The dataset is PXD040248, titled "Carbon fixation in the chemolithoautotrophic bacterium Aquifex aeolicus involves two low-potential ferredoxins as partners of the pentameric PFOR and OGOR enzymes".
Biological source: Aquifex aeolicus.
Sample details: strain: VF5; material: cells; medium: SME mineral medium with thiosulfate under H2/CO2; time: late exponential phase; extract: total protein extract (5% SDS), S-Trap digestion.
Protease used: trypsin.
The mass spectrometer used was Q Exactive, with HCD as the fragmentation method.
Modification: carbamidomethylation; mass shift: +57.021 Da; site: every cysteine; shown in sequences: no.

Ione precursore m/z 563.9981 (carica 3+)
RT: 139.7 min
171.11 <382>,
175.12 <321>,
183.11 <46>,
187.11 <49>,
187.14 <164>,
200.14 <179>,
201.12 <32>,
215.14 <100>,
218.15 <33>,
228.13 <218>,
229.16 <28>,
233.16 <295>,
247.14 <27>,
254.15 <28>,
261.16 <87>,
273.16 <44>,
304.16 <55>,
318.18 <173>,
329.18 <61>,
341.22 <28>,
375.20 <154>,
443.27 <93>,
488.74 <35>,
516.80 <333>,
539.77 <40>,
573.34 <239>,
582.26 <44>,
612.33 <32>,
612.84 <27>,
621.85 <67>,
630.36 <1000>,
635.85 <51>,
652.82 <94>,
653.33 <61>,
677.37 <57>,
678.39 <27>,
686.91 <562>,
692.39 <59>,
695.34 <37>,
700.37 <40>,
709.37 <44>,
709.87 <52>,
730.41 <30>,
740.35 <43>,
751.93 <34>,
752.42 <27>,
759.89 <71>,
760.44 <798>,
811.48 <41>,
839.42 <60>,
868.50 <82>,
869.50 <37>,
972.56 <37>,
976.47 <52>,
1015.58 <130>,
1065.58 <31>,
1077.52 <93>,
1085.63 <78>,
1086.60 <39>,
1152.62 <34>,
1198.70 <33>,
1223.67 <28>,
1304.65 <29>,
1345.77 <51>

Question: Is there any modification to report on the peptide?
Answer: Negative.

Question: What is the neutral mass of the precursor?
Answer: Applying (m/z − 1.00728) × 3 yields 1688.972 Da.

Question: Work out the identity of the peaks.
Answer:
y1 175.12
y4^2 273.16
y8^2 443.27
y9^2 516.80
y10^2 573.34
y11^2 630.36
y12^2 686.91
y13^2 760.44
b2 171.11
b3 318.18
y7-17 811.48
y8-17 868.50
y11-17^2 621.85
y12-17^2 678.39
y13-17^2 751.93
internal-FI-28 233.16
internal-VF 247.14
internal-FI 261.16
internal-FIN 375.20

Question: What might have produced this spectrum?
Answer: AVFINIFGGILRVDR
Chance of being right: 99%
Runners-up: -
Looks chimeric with: GLGLEASGALFHFFVK (3+), giving b3 228.13, b4 341.22, y9 1065.58, y10 1152.62